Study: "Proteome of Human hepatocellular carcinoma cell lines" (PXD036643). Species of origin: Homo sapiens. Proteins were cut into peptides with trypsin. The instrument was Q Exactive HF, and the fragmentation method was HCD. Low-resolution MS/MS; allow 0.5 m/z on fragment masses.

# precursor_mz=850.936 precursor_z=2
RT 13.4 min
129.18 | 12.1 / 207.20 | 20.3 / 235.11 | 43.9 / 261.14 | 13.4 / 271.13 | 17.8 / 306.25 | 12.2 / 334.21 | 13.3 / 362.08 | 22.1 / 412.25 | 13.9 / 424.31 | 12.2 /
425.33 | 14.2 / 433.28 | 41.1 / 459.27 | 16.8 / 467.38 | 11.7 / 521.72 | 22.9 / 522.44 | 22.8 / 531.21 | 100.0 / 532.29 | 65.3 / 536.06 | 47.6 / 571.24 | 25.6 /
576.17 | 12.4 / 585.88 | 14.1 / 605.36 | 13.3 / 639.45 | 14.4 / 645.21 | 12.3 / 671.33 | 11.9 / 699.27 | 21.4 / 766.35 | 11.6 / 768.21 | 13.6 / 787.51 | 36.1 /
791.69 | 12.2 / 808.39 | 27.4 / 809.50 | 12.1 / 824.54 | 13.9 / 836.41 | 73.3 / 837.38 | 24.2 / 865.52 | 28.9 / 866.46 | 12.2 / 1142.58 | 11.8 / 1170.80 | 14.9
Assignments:
- y3 +GGK, 261.14
- y4 +T, 362.08
- y5 +A, 433.28
- y9, 865.52
- y12++ +PAH, 585.88
- b4, 531.21
- b6 +PA, 699.27
- b7 +H, 836.41
- b8++ +P, 467.38
- b9++ +H, 536.06
- y1-H2O, 129.18
- y9-H2O++, 424.31
- b2-NH3, 271.13
- a6, 671.33
- a7, 808.39
- b7 isotope, 837.38
- y9 isotope, 866.46
Peptide: MRQDPAHPHVVATGGK
Reliability: near certain, 99%
Other possibilities: nothing close
Elemental formula: C72H117N25O21S; Share of listed intensity explained: 52%; Backbone bonds with an ion: 8 of 15; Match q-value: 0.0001; Protein's organism: Homo sapiens; Stretches of unproven order: M1-D4, P5-A6, G14-K16